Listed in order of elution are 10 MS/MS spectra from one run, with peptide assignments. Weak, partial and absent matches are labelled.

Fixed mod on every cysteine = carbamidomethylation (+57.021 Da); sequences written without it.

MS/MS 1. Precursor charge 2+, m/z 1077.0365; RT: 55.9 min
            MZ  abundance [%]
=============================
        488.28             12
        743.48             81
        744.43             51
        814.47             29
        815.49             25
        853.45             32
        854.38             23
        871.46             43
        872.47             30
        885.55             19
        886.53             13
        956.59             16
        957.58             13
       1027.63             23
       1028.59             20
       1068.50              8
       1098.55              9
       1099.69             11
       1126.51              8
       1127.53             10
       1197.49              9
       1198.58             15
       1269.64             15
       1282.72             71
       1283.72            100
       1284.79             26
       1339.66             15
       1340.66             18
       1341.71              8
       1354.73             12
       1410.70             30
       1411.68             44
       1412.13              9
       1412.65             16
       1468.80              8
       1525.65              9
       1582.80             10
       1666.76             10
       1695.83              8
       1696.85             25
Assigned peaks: 488.28 [y6], 743.48 [y9], 814.47 [y10], 853.45 [b12-H2O], 871.46 [b12], 872.47 [b12 isotope], 885.55 [y11], 886.53 [y11 isotope], 956.59 [y12], 1027.63 [y13], 1098.55 [y14], 1126.51 [b15], 1197.49 [b16], 1282.72 [y16], 1339.66 [b18], 1410.70 [b19 or y18], 1695.83 [y23]
Best candidate: AGVMVGGGGGGAP[Oxidation]AAAAAAP[Oxidation]AAGAAAAK
Conf.: tentative

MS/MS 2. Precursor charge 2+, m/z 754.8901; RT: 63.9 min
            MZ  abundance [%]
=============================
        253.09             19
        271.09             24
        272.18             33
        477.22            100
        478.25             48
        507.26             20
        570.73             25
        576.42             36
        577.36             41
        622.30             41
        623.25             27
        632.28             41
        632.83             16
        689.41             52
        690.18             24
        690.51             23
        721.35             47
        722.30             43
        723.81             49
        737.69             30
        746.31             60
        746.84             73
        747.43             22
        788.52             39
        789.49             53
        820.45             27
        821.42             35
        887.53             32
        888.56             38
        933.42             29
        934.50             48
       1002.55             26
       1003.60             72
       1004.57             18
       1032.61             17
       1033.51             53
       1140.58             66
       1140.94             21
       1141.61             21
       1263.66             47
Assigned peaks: 253.09 [b2-H2O], 271.09 [b2], 477.22 [y5], 507.26 [b4], 570.73 [y11(2+)], 576.42 [y6], 622.30 [b5], 689.41 [y7], 721.35 [b6], 788.52 [y8], 820.45 [b7], 887.53 [y9], 933.42 [b8], 1002.55 [y10], 1032.61 [b9]
Best candidate: [Formyl]-NQVHDVVLVGGSTR
Conf.: fair

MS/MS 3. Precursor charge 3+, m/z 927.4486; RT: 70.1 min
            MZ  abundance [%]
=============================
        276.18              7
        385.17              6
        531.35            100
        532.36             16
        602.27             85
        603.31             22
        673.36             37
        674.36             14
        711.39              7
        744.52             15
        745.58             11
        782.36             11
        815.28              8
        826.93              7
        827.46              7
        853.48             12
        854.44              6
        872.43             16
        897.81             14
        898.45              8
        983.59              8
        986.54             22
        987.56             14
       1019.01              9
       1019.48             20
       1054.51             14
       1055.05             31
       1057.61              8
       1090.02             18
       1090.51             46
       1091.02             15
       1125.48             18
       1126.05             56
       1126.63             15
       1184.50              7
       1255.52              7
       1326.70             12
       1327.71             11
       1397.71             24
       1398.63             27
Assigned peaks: 276.18 [y2], 531.35 [y5], 532.36 [y5 isotope], 602.27 [y6], 603.31 [y6 isotope], 673.36 [y7], 674.36 [y7 isotope], 744.52 [y8], 782.36 [b20-H2O(2+)], 815.28 [y9], 826.93 [b21(2+)], 853.48 [b22-H2O(2+)], 872.43 [y10], 897.81 [b23(2+)], 983.59 [b26(2+)], 986.54 [y12], 987.56 [y12 isotope], 1019.48 [b27(2+)], 1054.51 [b28(2+)], 1057.61 [y13], 1090.02 [b29(2+)], 1125.48 [b30(2+)], 1184.50 [b15], 1255.52 [b16], 1326.70 [b17], 1327.71 [b17 isotope], 1397.71 [b18]
Best candidate: MAAMPVGGGGGGAVAAAAP[Oxidation]AAAAGGGAAAAP[Oxidation]AAEK
Conf.: tentative

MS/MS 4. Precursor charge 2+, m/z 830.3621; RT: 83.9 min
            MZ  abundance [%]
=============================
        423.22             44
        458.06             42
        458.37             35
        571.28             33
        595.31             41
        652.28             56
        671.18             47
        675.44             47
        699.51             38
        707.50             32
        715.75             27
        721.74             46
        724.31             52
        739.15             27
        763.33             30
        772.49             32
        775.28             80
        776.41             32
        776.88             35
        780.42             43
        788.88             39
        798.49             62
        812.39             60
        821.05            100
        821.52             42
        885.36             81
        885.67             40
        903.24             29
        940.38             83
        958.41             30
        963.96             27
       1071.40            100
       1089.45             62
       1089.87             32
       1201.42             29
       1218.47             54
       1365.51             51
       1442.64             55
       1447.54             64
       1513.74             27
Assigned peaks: 423.22 [y3], 571.28 [b5-H2O], 595.31 [y5], 652.28 [y6], 715.75 [y12-H2O(2+) or y12-NH3(2+)], 724.31 [y12(2+)], 763.33 [y7-NH3], 780.42 [y7], 821.05 [parent-H2O(2+)], 940.38 [y8], 1071.40 [y9], 1201.42 [y10-NH3], 1218.47 [y10], 1447.54 [y12]
Best candidate: VINN[Deamidated]FMCQGGDFTR
Conf.: fair
Lower-ranked matches: VIN[Deamidated]NFMCQGGDFTR [speculative]
The site of the modification is ambiguous.

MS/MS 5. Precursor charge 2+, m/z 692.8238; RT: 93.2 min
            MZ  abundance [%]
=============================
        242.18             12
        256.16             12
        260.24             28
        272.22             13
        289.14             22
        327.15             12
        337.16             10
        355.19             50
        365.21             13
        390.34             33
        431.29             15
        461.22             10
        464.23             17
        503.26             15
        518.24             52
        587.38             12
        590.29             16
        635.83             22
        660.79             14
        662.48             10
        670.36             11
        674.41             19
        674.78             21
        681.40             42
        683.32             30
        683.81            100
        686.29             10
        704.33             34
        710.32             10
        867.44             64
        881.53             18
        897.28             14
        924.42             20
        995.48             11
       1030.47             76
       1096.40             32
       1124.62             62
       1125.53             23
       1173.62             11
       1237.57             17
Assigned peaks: 256.16 [b2], 272.22 [y3-NH3], 289.14 [y3], 327.15 [a3], 337.16 [b3-H2O], 355.19 [b3], 390.34 [y4], 461.22 [y5], 518.24 [b4], 590.29 [y6], 681.40 [b5], 683.81 [parent-H2O(2+)], 686.29 [y7-H2O], 704.33 [y7], 867.44 [y8], 924.42 [b7], 995.48 [b8], 1030.47 [y9], 1096.40 [b9]
Best candidate: [Formyl]-INVYYNEATGGR
Conf.: good

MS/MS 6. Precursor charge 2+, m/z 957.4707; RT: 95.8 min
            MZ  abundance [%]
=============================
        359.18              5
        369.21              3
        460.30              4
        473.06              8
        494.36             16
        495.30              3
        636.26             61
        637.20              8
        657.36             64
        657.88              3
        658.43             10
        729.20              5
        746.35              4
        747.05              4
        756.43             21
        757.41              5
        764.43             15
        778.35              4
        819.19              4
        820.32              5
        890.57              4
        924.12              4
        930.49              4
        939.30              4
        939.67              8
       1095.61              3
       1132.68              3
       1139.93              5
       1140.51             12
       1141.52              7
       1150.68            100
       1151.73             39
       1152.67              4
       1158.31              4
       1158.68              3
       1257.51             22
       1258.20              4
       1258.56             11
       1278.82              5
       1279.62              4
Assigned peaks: 359.18 [b3], 473.06 [b4], 636.26 [b5], 637.20 [b5 isotope], 657.36 [y7], 746.35 [b6-H2O], 756.43 [y8], 757.41 [y8 isotope], 764.43 [b6], 778.35 [y15(2+)], 930.49 [a8], 939.67 [y10-NH3], 1132.68 [y12-H2O], 1140.51 [b10-H2O], 1150.68 [y12], 1151.73 [y12 isotope], 1158.68 [b10], 1257.51 [b11], 1278.82 [y13], 1279.62 [y13 isotope]
Best candidate: [Formyl]-CGINYQPPTVVPGGDLAK
Conf.: tentative

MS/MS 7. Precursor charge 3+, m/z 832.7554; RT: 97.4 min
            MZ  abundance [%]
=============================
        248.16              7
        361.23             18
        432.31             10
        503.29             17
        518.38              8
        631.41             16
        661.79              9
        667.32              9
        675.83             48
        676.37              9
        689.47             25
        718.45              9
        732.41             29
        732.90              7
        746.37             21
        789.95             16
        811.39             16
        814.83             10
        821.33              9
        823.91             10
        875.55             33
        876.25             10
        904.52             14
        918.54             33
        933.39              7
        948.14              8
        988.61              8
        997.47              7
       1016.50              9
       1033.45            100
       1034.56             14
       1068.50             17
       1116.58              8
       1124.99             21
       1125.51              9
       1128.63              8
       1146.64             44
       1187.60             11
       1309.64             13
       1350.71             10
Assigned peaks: 248.16 [y2], 361.23 [y3], 432.31 [y4], 503.29 [y5], 518.38 [b5], 631.41 [b6], 667.32 [b12-NH3(2+) or b12-H2O(2+)], 675.83 [b12(2+)], 689.47 [y7], 718.45 [a7], 732.41 [b13(2+)], 746.37 [b7], 789.95 [b14(2+)], 811.39 [y15(2+)], 875.55 [b8], 876.25 [y16(2+)], 904.52 [b16(2+)], 918.54 [y9], 933.39 [y17(2+)], 948.14 [b17(2+)], 988.61 [b18-H2O(2+)], 997.47 [b18(2+)], 1016.50 [y10-NH3 or y19-H2O(2+)], 1033.45 [y10], 1034.56 [y10 isotope], 1068.50 [b20(2+)], 1124.99 [b21(2+)], 1128.63 [y11-H2O], 1146.64 [y11], 1187.60 [b11], 1309.64 [y12], 1350.71 [b12]
Best candidate: PHVIALDEPTNYLDNDSVAALTK
Conf.: firm

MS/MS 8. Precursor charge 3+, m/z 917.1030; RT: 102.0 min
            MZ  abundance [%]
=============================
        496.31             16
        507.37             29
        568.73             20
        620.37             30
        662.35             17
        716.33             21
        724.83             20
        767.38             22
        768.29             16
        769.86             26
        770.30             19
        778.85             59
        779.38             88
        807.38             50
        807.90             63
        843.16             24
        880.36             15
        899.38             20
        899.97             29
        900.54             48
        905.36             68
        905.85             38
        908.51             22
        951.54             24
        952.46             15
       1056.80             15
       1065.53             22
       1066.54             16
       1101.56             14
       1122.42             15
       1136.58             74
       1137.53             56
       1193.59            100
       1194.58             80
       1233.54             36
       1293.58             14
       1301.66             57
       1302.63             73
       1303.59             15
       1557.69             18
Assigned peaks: 507.37 [y4], 568.73 [b12(2+)], 620.37 [y5], 662.35 [b7], 716.33 [b16-NH3(2+) or b16-H2O(2+)], 724.83 [b16(2+)], 767.38 [y6], 769.86 [y14-H2O(2+)], 778.85 [y14(2+)], 807.38 [y15(2+)], 843.16 [y16(2+)], 880.36 [b9], 899.97 [y17(2+)], 951.54 [b10], 952.46 [b10 isotope], 1065.53 [b11 or b22(2+)], 1122.42 [b23(2+)], 1136.58 [b12], 1137.53 [b12 isotope], 1193.59 [b13], 1194.58 [b13 isotope], 1293.58 [b26-NH3(2+) or b26-H2O(2+)], 1301.66 [y11]
Best candidate: HTGPGVLSMANAGPGTN[Deamidated]GSQFFLCTVK
Conf.: fair
Lower-ranked matches: HTGPGVLSMANAGPGTNGSQ[Deamidated]FFLCTVK [speculative]
The site of the modification is ambiguous.

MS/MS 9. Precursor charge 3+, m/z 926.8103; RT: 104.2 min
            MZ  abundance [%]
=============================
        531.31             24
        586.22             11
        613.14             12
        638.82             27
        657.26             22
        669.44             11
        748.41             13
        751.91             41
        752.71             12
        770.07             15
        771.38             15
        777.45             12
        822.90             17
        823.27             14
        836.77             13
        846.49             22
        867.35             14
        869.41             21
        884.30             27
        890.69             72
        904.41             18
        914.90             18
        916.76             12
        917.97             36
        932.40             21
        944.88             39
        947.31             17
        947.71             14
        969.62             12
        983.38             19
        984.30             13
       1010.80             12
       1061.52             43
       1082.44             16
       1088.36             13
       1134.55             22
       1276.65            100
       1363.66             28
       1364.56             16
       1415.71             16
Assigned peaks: 638.82 [y12(2+)], 751.91 [b15(2+)], 777.45 [b8], 822.90 [y16(2+)], 836.77 [y24(3+)], 846.49 [y8], 890.69 [b9], 916.76 [b18(2+)], 944.88 [y18(2+)], 947.31 [y9], 969.62 [b10-H2O], 1010.80 [b20(2+)], 1061.52 [y10-NH3], 1134.55 [b11], 1276.65 [y12], 1363.66 [y13], 1364.56 [y13 isotope], 1415.71 [b14]
Best candidate: SALPAHSLLPM[Oxidation]PALSPTMTSGNLAAWK
Conf.: fair
Lower-ranked matches: SALPAHSLLP[Oxidation]MPALSPTMTSGNLAAWK [speculative]
The site of the modification is ambiguous.

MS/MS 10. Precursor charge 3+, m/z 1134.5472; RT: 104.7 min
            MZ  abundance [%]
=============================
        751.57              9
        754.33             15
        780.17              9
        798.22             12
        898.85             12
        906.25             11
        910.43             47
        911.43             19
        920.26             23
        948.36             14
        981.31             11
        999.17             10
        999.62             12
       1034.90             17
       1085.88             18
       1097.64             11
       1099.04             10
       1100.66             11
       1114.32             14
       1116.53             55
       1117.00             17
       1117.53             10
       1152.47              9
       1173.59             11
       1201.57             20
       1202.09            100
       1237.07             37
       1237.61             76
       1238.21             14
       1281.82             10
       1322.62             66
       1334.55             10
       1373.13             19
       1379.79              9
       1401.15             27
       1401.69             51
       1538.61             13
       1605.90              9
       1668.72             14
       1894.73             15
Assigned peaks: 754.33 [y8], 798.22 [b8-NH3], 898.85 [y19(2+)], 910.43 [b9-H2O], 999.62 [b10], 1034.90 [y21(2+)], 1097.64 [y11], 1116.53 [y22(2+)], 1152.47 [b23(2+) or b12-NH3], 1201.57 [y24(2+)], 1237.61 [y25(2+)], 1322.62 [y27(2+)], 1401.69 [y29(2+)], 1605.90 [b15]
Best candidate: VDEQQGTGIAGLYCLGDASSSGHELTPVAIAAGR via the M+1 peak
Conf.: good

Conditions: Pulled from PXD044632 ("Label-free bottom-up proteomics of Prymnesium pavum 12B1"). Species of origin: Prymnesium parvum. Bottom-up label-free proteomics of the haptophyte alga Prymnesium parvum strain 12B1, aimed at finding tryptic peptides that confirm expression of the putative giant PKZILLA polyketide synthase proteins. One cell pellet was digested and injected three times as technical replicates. Conditions of this sample: strain: 12B1; material: lyophilized cell pellet; extract: tryptic peptides (urea/SDS lysate). For digestion, trypsin was used. MS2 spectra: CID, acquired on Orbitrap Fusion. Fragment m/z values are accurate only to about 0.5.